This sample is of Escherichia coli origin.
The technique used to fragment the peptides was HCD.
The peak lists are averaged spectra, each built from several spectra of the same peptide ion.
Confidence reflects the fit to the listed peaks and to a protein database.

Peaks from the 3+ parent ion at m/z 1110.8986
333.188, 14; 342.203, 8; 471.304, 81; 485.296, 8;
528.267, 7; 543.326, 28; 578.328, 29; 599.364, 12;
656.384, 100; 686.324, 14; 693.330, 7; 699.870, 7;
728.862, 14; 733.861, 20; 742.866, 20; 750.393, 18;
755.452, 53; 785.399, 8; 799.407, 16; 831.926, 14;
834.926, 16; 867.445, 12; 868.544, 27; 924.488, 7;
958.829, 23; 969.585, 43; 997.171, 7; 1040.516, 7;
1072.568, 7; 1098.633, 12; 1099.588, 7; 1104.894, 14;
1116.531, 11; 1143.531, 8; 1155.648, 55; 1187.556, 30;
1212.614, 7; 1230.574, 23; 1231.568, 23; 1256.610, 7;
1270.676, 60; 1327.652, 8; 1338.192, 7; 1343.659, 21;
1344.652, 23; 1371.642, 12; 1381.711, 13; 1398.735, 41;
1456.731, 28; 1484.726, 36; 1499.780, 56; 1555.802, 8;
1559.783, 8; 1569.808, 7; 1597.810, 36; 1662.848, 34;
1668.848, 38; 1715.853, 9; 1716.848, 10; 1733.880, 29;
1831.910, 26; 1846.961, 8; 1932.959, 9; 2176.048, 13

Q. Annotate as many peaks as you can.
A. 471.304 [y4], 599.364 [y5 +Q], 656.384 [y6 +G], 755.452 [y7 +V], 868.544 [y8 +L], 969.585 [y9 +T], 485.296 [y9^2], 1098.633 [y10 +E], 1155.648 [y11 +G], 578.328 [y11^2], 1270.676 [y12 +D], 1398.735 [y13 +Q], 699.870 [y13^2], 1499.780 [y14 +T], 750.393 [y14^2], 1662.848 [y15 +Y], 831.926 [y15^2], 1733.880 [y16 +A], 867.445 [y16^2], 1846.961 [y17 +I], 1072.568 [y20^2 +PSI], 997.171 [y28^3], 1559.783 [y29^2 +E], 342.203 [b3 +VLE], 528.267 [b5 +N(deam)A], 1187.556 [b11], 1371.642 [b13 +PS], 686.324 [b13^2], 1484.726 [b14 +I], 742.866 [b14^2], 1597.810 [b15 +I], 799.407 [b15^2], 1668.848 [b16 +A], 834.926 [b16^2], 1831.910 [b17 +Y], 1932.959 [b18 +T], 2176.048 [b20 +QD], 1381.711 [y13-17], 1716.848 [y16-17], 733.861 [b14-18^2], 1343.659 [a13], 1456.731 [a14], 1569.808 [a15], 1104.894 [prec-18^3], 1344.652 [a13 13C]

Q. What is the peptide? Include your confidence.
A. VLEN(deam)AEGDRTTPSIIAYTQDGETLVGQPAKR
Confidence in the match: 99%